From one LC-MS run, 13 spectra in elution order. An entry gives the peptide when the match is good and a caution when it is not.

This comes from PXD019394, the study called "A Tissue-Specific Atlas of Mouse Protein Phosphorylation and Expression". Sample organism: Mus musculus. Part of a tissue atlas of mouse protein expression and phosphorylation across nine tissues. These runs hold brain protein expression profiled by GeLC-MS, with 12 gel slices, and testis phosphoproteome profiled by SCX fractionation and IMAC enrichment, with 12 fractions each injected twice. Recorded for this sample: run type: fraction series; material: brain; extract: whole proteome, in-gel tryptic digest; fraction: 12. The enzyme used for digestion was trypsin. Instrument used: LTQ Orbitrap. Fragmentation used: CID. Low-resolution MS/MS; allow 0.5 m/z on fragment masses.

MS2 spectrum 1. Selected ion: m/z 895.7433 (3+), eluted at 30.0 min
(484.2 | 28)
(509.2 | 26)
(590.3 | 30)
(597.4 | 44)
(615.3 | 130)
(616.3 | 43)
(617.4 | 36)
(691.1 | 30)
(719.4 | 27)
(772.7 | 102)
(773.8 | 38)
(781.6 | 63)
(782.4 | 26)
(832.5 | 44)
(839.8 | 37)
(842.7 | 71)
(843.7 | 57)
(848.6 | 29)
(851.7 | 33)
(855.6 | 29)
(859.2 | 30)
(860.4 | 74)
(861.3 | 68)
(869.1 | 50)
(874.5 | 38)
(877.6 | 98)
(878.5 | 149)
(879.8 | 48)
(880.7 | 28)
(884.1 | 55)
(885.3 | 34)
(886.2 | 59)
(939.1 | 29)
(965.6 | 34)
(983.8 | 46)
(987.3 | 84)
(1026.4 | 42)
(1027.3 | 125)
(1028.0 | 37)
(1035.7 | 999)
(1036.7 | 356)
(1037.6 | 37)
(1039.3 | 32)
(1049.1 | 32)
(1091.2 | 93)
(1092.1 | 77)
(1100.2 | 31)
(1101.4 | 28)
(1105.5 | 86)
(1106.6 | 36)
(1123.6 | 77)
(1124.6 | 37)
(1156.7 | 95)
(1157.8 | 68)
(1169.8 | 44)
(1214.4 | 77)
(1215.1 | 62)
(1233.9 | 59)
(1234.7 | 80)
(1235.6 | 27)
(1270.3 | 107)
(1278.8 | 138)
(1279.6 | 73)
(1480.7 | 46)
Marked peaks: 590.3: y5, 719.4: y6 +E, 848.6: y7 +E, 939.1: y16++, 987.3: y17++ +P, 1035.7: y18++ +P, 1278.8: y22++, 615.3: b5, 1123.6: b10, 855.6: b15++, 1027.3: y18-H2O++, 597.4: b5-H2O, 1270.3: b22++ or y22-H2O++, 616.3: b5 isotope, 1124.6: b10 isotope
Possible identities:
  KEDLEPPAQDQ(+0.98)EAKEQEENEEAK: 0.50
  KEDLEPPAQ(+0.98)DQEAKEQEENEEAK: 0.30
  KEDLEPPAQDQEAKEQEENEEAK isolated at M+1: 0.05
Source protein: Gamma-synuclein (Sncg, Q9Z0F7) | Neutral mass: 2684.208 Da

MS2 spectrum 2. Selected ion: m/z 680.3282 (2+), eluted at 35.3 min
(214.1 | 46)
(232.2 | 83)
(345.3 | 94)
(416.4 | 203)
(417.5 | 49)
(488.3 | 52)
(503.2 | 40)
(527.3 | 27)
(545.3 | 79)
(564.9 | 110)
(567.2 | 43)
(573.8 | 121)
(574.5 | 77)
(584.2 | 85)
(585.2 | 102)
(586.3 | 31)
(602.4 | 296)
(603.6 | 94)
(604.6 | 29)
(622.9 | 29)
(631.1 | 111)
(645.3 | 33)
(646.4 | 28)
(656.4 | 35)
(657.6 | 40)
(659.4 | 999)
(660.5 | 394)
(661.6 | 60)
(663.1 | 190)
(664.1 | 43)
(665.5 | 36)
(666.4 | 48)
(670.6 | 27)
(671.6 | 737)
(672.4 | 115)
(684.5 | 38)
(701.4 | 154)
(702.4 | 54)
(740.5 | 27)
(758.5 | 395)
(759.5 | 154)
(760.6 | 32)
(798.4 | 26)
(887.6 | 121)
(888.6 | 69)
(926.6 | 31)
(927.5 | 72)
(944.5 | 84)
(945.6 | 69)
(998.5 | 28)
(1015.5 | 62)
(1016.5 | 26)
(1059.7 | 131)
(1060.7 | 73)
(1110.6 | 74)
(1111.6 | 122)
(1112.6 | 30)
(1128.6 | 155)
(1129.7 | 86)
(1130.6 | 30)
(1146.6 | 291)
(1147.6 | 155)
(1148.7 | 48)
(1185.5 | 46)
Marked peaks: 232.2: y2 +GR, 345.3: y3 +L, 416.4: y4 +A, 545.3: y5 +E, 659.4: y7 +GG, 758.5: y8 +V, 887.6: y9 +E, 1059.7: y10 +D(+57.02), 1146.6: y11 +S, 573.8: y11++, 631.1: y12++ +N, 701.4: b6, 944.5: b9 +GGE, 1015.5: b10 +A, 1128.6: b11 +L, 1185.5: b12 +G, 564.9: y11-H2O++, 584.2: b5-H2O, 585.2: b5-NH3, 684.5: b6-NH3, 798.4: b8-NH3, 926.6: b9-H2O, 927.5: b9-NH3, 998.5: b10-NH3, 1110.6: b11-H2O, 1111.6: b11-NH3, 602.4: b5 or y6, 671.6: prec-H2O++, 417.5: y4 isotope, 586.3: b5-NH3 isotope, 660.5: y7 isotope, 702.4: b6 isotope, 759.5: y8 isotope, 888.6: y9 isotope, 1016.5: b10 isotope, 1060.7: y10 isotope, 1112.6: b11-NH3 isotope, 1129.7: b11 isotope, 1147.6: y11 isotope
Possible identities:
  VNSD(+57.02)EVGGEALGR: 0.70
  VNSDE(+57.02)VGGEALGR: 0.05
The doubt is over which residue is modified.
Neutral mass: 1358.642 Da

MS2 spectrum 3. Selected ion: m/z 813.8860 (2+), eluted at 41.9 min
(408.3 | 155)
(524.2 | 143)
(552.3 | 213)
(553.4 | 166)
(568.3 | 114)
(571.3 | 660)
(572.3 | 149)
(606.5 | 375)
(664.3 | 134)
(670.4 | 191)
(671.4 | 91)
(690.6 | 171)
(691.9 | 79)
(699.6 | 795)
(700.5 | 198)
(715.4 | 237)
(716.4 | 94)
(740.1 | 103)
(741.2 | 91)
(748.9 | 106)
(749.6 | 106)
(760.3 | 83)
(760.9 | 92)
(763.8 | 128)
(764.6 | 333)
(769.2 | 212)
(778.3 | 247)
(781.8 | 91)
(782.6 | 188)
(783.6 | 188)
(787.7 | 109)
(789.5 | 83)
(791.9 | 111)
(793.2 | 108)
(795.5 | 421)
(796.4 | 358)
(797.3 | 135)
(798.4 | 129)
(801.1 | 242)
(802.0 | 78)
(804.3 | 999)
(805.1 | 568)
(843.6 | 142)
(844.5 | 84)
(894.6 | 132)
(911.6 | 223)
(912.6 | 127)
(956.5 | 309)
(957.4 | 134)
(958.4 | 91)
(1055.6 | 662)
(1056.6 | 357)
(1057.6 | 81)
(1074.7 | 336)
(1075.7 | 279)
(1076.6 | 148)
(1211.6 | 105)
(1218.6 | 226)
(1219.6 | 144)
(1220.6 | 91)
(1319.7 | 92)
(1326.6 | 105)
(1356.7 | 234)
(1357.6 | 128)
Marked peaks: 408.3: y3 +TC(+57.02)K, 571.3: y4 +Y, 670.4: y5 +V, 911.6: y7 +QL, 1074.7: y8 +Y, 1211.6: y9 +H, 606.5: y9++, 1326.6: y10 +D, 699.6: y11++ +A, 552.3: b5, 715.4: b6 +Y, 956.5: b8 +QL, 1055.6: b9 +V, 1218.6: b10 +Y, 1319.7: b11 +T, 524.2: a5, 804.3: prec-H2O++, 572.3: y4 isotope, 671.4: y5 isotope, 716.4: b6 isotope, 912.6: y7 isotope, 957.4: b8 isotope, 1056.6: b9 isotope, 1075.7: y8 isotope, 1219.6: b10 isotope
Possible identities:
  VEADHYQLVYTC(+57.02)K isolated at M+1: 0.99
Elemental formula: C72H108N18O23S | Calculated mass: 1624.7555 Da | Backbone bonds with an ion: 9 of 12 | Source protein: DNL-type zinc finger protein (Dnlz, Q9D113) | Neutral mass: 1625.757 Da (M+1 peak) | Order taken from the database: V1-E2, Q7-L8, C12-K13

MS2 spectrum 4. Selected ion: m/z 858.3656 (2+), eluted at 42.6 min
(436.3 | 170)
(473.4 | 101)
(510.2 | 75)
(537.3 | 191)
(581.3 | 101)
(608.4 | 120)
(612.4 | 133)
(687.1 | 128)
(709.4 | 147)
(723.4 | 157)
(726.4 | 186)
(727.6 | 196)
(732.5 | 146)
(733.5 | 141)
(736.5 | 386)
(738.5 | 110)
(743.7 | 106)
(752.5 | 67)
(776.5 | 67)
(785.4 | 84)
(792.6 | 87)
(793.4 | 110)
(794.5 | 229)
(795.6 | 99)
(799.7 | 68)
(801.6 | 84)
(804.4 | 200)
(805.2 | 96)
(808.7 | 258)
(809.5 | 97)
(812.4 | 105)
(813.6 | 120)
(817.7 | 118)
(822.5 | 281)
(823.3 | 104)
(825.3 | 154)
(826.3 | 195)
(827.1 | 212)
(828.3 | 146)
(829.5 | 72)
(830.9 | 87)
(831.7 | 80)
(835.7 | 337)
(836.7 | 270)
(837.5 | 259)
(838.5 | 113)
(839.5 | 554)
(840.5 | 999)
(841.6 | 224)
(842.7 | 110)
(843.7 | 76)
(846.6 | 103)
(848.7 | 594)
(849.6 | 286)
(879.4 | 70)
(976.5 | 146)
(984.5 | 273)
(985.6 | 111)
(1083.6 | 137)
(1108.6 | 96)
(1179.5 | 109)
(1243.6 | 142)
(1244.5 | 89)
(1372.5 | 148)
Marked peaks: 436.3: y3 +C(+57.02)TR, 537.3: y4 +T, 608.4: y5 +A, 723.4: y6 +N(+0.98), 984.5: y8 +M(+15.99)N, 1083.6: y9 +V, 1243.6: y10 +C(+57.02), 1372.5: y11 +E, 687.1: y11++, 736.5: y12++ +V, 473.4: b4, 732.5: b6 +C(+57.02)V, 879.4: b7 +M(+15.99), 1108.6: b9 +NN(+0.98), 1179.5: b10 +A, 976.5: b8-NH3, 985.6: y8 isotope, 1244.5: y10 isotope
Possible identities:
  MIVEC(+57.02)VM(+15.99)NN(+0.98)ATC(+57.02)TR: 0.90
  MIVEC(+57.02)VM(+15.99)N(+0.98)NATC(+57.02)TR: 0.10
The doubt is over which residue is modified.
Elemental formula: C66H114N20O25S4 | Calculated mass: 1714.7147 Da | Mass error: +1.1 ppm | Backbone bonds with an ion: 10 of 13 | Source protein: Fatty acid-binding protein 5 (Fabp5, Q05816) | Neutral mass: 1714.717 Da | Order taken from the database: M1-I2, C12-R14

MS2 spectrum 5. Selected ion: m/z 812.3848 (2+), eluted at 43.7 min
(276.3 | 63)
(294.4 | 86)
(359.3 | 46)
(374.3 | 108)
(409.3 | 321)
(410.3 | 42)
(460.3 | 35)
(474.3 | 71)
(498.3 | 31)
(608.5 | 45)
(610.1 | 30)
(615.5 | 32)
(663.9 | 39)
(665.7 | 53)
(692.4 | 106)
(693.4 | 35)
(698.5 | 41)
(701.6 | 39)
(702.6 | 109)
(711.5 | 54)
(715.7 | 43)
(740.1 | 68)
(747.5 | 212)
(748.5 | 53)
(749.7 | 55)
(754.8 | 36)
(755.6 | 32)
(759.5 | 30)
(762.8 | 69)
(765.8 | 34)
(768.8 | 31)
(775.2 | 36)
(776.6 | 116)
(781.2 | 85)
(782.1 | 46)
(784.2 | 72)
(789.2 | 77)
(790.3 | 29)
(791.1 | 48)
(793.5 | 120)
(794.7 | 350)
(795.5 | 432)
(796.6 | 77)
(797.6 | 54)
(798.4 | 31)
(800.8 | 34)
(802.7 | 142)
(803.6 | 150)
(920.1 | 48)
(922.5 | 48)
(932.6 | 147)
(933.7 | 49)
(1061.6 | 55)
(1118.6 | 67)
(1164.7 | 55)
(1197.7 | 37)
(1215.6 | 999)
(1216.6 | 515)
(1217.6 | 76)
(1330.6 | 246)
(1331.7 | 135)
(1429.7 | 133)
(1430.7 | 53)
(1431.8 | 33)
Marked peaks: 359.3: y3 +ALR, 460.3: y4 +T, 702.6: y6 +LE, 932.6: y8 +N(+0.98)D, 1061.6: y9 +E, 1118.6: y10 +G, 1215.6: y11 +P, 608.5: y11++, 1330.6: y12 +D, 1429.7: y13 +V, 294.4: b3 +GHV, 409.3: b4 +D, 692.4: b7 +PGE, 922.5: b9 +N(+0.98)D, 1164.7: b11 +LE, 1197.7: y11-H2O, 276.3: b3-H2O, 803.6: prec-H2O++, 410.3: b4 isotope, 693.4: b7 isotope, 933.7: y8 isotope, 1216.6: y11 isotope, 1331.7: y12 isotope, 1430.7: y13 isotope
Possible identities:
  GHVDPGEN(+0.98)DLETALR: 0.98
Elemental formula: C67H106N20O27 | Calculated mass: 1622.7536 Da | Mass error: +0.9 ppm | Backbone bonds with an ion: 9 of 14 | Source protein: Bis(5'-nucleosyl)-tetraphosphatase [asymmetrical] (Nudt2, P56380) | Neutral mass: 1622.755 Da | Order taken from the database: G1-H2, N8-D9, L10-E11, A13-R15

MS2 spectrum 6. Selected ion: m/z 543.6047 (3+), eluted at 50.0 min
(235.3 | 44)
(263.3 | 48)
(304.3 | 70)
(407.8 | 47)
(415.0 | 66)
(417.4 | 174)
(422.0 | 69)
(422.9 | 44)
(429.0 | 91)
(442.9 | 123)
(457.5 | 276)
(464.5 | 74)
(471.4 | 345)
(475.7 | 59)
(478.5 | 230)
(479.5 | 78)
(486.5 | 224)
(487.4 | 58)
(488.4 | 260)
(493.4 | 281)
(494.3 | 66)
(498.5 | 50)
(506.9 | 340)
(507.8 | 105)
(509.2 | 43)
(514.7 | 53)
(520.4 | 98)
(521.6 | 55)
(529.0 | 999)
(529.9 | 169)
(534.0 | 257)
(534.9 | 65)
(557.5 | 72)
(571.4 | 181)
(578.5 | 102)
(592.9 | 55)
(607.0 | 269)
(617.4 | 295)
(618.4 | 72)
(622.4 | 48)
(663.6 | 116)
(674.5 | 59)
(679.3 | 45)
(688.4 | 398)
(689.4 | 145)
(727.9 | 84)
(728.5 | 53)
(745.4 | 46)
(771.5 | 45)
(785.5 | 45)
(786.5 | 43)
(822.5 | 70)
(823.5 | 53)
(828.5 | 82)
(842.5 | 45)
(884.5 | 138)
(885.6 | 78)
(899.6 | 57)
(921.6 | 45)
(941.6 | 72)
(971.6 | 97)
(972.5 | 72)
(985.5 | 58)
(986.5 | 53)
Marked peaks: nothing assigned
Possible identities: none found
Neutral mass: 1627.792 Da

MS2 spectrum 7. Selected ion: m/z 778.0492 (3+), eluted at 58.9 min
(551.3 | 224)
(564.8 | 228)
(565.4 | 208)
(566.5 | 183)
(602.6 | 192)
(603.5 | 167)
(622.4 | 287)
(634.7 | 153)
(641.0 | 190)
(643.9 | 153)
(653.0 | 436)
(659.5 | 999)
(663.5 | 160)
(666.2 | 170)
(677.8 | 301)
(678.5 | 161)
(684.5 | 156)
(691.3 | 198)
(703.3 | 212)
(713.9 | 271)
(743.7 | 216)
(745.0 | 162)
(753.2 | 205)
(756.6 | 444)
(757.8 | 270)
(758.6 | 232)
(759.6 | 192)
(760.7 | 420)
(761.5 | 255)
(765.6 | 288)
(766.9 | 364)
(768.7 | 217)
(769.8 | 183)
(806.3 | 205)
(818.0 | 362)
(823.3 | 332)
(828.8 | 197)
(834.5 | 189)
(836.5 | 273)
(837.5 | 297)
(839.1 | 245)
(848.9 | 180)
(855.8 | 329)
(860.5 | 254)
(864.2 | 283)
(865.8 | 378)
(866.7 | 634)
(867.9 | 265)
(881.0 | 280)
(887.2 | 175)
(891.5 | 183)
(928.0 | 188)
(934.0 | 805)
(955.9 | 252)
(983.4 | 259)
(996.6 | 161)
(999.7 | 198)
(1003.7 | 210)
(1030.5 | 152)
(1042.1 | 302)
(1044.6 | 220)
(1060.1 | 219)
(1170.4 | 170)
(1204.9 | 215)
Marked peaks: nothing assigned
Possible identities: unassigned
Neutral mass: 2331.126 Da

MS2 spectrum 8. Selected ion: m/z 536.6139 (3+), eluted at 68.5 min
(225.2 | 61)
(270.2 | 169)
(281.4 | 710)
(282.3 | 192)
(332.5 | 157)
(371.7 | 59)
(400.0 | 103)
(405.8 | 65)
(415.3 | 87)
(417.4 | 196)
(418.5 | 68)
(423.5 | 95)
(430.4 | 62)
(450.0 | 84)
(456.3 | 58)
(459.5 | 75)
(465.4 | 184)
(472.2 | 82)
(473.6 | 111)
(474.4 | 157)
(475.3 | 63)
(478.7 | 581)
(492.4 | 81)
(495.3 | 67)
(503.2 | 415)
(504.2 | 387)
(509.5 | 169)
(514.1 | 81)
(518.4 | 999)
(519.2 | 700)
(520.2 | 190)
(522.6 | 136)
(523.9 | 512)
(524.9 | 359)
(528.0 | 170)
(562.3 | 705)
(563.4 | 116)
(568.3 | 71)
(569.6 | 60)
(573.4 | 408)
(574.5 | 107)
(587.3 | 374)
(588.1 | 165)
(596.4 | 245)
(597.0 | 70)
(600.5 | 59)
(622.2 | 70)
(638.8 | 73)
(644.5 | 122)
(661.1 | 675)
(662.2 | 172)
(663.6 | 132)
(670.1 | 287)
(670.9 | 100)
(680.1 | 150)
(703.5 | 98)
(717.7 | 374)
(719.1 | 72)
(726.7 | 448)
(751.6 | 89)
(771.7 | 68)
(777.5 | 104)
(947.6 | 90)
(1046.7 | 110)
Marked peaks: 465.4: y4, 562.3: y5 +P, 332.5: y6++ +T, 405.8: y7++ +F, 518.4: y10++ +PGA, 596.4: y12++ +GV, 670.1: y13++ +F, 726.7: y14++ +L, 270.2: b3 +GVL, 417.4: b4 +F, 474.4: b5 +G, 573.4: b6 +V, 400.0: b9++ +PGA, 473.6: b10++ +F, 1046.7: b11 +T, 523.9: b11++, 509.5: y10-H2O++, 456.3: b5-H2O, 418.5: b4 isotope, 475.3: b5 isotope, 563.4: y5 isotope, 574.5: b6 isotope
Possible identities:
  GVLFGVPGAFTPGC(+71.04)SK: 0.70
Neutral mass: 1606.820 Da

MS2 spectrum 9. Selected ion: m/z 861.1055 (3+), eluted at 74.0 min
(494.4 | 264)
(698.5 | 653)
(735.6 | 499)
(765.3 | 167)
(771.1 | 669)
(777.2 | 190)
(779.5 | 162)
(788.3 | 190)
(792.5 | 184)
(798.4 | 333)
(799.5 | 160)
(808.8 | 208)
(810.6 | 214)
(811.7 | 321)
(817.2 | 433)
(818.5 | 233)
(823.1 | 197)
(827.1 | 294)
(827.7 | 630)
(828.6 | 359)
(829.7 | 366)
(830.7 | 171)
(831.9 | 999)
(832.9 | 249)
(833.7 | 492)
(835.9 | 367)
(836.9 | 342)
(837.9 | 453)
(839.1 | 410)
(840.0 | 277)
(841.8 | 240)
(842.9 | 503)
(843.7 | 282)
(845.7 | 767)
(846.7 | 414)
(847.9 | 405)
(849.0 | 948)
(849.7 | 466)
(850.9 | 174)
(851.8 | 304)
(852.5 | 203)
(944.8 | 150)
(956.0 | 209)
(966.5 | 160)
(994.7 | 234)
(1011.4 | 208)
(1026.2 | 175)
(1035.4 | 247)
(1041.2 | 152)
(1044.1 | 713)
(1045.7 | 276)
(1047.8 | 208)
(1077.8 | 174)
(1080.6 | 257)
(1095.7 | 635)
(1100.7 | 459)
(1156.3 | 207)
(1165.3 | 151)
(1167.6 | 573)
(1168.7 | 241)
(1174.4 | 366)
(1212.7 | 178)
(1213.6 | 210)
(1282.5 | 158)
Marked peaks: 494.4: y4, 966.5: y8, 1080.6: y9 +N, 1167.6: y10 +S, 1095.7: y19++, 944.8: b17++, 994.7: b18++ +V, 1044.1: b19++ +V, 1100.7: b20++ +I, 1174.4: b21++ +F, 698.5: b13-H2O++, 1165.3: b21-H2O++, 1168.7: y10 isotope
Possible identities:
  STTTPVNQIQETISNNC(+57.02)VVIFSK isolated at M+1: 0.90
Elemental formula: C110H182N30O39S | Calculated mass: 2579.2901 Da | Backbone bonds with an ion: 9 of 22 | Source protein: Glutaredoxin-2, mitochondrial (Glrx2, Q923X4) | Neutral mass: 2580.295 Da (M+1 peak) | Order taken from the database: S1-T4, P5-I13, N16-C17, S22-K23

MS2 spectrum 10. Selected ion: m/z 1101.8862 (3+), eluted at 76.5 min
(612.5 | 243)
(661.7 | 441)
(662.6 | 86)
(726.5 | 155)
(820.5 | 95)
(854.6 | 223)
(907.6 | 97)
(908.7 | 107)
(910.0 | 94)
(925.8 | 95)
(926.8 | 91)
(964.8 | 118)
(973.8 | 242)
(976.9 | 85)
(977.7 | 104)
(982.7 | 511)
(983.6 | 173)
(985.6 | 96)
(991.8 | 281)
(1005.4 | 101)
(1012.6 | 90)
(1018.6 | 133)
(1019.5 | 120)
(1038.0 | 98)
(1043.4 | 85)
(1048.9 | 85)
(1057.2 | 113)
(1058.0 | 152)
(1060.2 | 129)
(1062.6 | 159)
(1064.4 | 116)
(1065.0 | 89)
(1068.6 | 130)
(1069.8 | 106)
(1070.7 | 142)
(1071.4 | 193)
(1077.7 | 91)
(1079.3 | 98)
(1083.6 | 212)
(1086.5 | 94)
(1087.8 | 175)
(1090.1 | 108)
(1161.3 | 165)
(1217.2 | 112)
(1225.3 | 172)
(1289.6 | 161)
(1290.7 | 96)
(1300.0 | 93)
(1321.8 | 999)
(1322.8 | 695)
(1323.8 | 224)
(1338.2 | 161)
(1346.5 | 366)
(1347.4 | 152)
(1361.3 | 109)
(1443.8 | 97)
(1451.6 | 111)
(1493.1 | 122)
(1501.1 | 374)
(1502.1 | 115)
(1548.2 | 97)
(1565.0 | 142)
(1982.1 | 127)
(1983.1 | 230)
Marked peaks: 612.5: y5, 726.5: y6 +N, 854.6: y7 +Q, 982.7: y8 +Q, 1321.8: y11 +PEL, 661.7: y11++, 908.7: y15++, 1983.1: b18, 1289.6: b23++, 1346.5: b24++ +N, 1501.1: b27++ +PLV, 983.6: y8 isotope, 1322.8: y11 isotope
Possible identities:
  KLDLDN(+0.98)SGSLSVEEFM(+15.99)SLPELQQNPLVQR: 0.30
  KLDLDNSGSLSVEEFM(+15.99)SLPELQ(+0.98)QNPLVQR: 0.25
The doubt is over which residue is modified.
Neutral mass: 3302.637 Da

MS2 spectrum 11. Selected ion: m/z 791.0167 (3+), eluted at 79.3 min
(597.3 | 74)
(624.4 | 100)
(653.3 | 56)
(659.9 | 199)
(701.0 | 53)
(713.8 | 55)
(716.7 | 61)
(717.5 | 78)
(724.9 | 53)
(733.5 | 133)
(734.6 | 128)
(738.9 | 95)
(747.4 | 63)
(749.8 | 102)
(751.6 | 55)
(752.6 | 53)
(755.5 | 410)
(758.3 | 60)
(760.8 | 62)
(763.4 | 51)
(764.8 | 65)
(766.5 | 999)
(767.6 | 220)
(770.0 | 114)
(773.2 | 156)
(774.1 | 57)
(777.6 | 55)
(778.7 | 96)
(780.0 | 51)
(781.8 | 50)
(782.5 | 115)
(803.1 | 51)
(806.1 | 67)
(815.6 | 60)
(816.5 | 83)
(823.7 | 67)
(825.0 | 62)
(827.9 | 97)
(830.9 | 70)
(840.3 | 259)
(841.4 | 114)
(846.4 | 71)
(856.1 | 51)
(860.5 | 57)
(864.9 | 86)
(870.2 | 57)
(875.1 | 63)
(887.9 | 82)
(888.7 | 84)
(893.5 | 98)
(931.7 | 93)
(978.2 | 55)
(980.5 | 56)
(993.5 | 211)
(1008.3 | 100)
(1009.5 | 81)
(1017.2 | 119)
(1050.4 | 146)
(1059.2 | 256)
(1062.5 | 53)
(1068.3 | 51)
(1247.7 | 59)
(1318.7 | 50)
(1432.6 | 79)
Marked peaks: 597.3: y6, 840.3: y8 +GW, 653.3: b5, 816.5: b6 +Y, 931.7: b7 +D, 1062.5: b8 +M, 1247.7: b10 +NA, 624.4: b10++, 1318.7: b11 +A, 659.9: b11++, 1432.6: b12 +N, 766.5: b13++ +V, 887.9: b15++ +GW, 1059.2: b19-H2O++, 841.4: y8 isotope
Possible identities:
  VYINYYDMNAANVGWN(+0.98)GSTFA: 0.85
Elemental formula: C108H147N25O34S | Calculated mass: 2370.0263 Da | Mass error: +0.8 ppm | Backbone bonds with an ion: 9 of 20 | Source protein: Macrophage migration inhibitory factor (Mif, P34884) | Neutral mass: 2370.028 Da | Order taken from the database: V1-Y5, N9-A10, G14-W15, N16-A21

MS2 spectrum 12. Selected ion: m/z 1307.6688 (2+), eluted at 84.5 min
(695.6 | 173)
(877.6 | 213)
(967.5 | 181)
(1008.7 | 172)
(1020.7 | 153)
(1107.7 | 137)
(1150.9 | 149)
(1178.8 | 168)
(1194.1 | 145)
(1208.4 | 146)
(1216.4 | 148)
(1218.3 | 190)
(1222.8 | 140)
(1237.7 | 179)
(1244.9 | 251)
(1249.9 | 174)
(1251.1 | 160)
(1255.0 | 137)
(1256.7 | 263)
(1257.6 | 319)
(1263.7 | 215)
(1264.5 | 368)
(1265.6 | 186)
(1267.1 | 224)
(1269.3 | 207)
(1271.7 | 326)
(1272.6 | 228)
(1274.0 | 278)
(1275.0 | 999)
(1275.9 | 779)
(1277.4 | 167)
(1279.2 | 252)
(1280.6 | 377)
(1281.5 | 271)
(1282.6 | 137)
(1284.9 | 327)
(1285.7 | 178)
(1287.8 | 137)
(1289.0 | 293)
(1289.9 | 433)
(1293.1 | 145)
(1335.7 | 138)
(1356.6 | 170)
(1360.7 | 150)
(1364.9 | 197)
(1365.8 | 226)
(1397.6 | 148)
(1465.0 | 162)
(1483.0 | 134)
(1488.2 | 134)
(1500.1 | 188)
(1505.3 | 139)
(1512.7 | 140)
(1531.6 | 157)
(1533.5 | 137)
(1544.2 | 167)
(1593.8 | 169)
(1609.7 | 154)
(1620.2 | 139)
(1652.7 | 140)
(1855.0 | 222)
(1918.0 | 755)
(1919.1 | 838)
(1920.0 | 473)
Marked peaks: 1107.7: y9, 1178.8: y10 +A, 1364.9: y12 +GE, 1918.0: y17, 695.6: b7, 1020.7: b10 +PLD, 1287.8: b13-H2O, 877.6: a9, 1919.1: y17 isotope
Possible identities:
  IPGSINIPLDEVGEALQM(+15.99)NPVDFK isolated at M+2: 0.30
  PLSDSSSGFKSLGPAC(+57.02)RTAPLAAPAR: 0.15
Different peptides fit this precursor.
Neutral mass: 2613.323 Da (M+2 peak)

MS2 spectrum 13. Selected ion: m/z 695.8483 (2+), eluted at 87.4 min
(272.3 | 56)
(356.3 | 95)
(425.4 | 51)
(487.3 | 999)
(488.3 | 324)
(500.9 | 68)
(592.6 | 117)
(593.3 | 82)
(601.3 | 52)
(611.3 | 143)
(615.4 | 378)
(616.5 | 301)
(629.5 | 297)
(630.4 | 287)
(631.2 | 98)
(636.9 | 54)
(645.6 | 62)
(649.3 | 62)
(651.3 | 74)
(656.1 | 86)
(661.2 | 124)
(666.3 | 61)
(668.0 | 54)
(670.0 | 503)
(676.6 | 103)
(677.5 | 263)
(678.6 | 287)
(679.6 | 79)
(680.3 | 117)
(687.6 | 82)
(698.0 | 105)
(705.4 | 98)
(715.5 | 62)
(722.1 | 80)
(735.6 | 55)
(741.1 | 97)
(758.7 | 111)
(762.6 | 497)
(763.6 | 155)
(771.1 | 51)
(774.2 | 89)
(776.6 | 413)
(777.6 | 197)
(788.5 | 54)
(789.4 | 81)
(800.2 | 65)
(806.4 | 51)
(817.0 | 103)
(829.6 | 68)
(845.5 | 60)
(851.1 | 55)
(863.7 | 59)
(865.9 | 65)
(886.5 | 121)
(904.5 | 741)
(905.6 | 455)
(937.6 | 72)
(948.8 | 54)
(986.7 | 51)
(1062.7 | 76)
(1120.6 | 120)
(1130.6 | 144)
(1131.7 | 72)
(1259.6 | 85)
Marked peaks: 487.3: y4, 615.4: y5 +Q, 762.6: y6 +F, 629.5: b5, 776.6: b6 +F, 904.5: b7 +Q, 1130.6: b9 +PE, 1259.6: b10 +E, 425.4: b4-H2O, 611.3: b5-H2O, 886.5: b7-H2O, 601.3: a5, 488.3: y4 isotope, 763.6: y6 isotope, 777.6: b6 isotope, 905.6: b7 isotope
Possible identities:
  EISLWFQPEEL: 0.99
Elemental formula: C66H95N13O20 | Calculated mass: 1389.6816 Da | Mass error: +0.3 ppm | Backbone bonds with an ion: 5 of 10 | Source protein: Nucleoside diphosphate kinase A (Nme1, P15532) | Neutral mass: 1389.682 Da | Order taken from the database: E1-W5, P8-E9